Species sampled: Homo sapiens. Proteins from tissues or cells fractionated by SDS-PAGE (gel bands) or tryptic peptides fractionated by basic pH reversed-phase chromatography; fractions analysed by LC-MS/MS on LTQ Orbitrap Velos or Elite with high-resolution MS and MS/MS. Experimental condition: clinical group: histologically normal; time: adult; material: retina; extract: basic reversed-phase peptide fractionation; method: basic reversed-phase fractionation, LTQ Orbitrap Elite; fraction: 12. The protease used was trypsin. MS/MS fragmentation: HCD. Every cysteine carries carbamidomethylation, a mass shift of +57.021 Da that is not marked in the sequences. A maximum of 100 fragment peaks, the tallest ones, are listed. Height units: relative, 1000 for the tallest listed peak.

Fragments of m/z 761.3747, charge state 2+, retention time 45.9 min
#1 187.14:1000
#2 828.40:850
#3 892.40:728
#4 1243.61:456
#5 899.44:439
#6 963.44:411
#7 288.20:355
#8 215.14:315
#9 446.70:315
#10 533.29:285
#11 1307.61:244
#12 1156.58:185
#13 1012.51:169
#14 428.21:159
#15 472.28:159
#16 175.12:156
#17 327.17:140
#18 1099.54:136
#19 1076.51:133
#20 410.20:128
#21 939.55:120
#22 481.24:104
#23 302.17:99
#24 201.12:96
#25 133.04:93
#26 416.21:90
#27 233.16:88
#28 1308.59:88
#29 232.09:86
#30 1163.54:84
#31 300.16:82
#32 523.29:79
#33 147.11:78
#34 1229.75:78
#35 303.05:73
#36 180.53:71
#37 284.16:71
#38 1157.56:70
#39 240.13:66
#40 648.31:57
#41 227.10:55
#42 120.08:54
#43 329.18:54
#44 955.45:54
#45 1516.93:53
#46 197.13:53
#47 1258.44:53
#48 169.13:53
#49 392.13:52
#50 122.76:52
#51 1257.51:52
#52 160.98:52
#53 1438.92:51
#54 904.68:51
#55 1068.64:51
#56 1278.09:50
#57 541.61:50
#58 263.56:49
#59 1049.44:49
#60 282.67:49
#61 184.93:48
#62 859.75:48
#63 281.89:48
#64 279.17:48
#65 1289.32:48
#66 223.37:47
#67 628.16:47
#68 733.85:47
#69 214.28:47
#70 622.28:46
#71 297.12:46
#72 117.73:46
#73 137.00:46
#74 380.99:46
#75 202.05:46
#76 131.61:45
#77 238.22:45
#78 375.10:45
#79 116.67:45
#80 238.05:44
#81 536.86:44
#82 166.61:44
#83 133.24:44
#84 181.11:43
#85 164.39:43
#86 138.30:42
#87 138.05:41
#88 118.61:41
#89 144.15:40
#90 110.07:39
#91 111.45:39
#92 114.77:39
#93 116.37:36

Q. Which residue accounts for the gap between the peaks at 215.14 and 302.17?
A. For a gap of 87.03, the match is serine (S), with residue mass 87.03.

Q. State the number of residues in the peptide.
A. 14 residues long.

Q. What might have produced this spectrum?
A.
1. TLSGSIAPM[Oxidation]DVCVR (high)

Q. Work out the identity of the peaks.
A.
  175.12 y1 +R
  533.29 y4 +VCV
  648.31 y5 +D
  892.40 y7 +PM[Oxidation]
  446.70 y7++
  963.44 y8 +A
  1307.61 y12
  215.14 b2 +TL
  302.17 b3 +S
  828.40 y7-CH4SO
  899.44 y8-CH4SO
  1156.58 y11-CH4SO
  1243.61 y12-CH4SO
  197.13 b2-H2O
  284.16 b3-H2O
  428.21 b5-H2O
  187.14 a2
  232.09 internal SGS
  329.18 internal GSIA
  133.04 imm C(cam)

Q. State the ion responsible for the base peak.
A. At m/z 187.14: a2, corresponding to the first 2 residues (TL), charge 1+, minus CO.

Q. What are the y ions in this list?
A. y1, y4, y5, y7, y8 and y12.

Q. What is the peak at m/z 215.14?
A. The annotation at m/z 215.14 is b2, which stands for the first 2 residues (TL), charge 1+.

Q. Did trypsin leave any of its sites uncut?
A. No missed cleavages.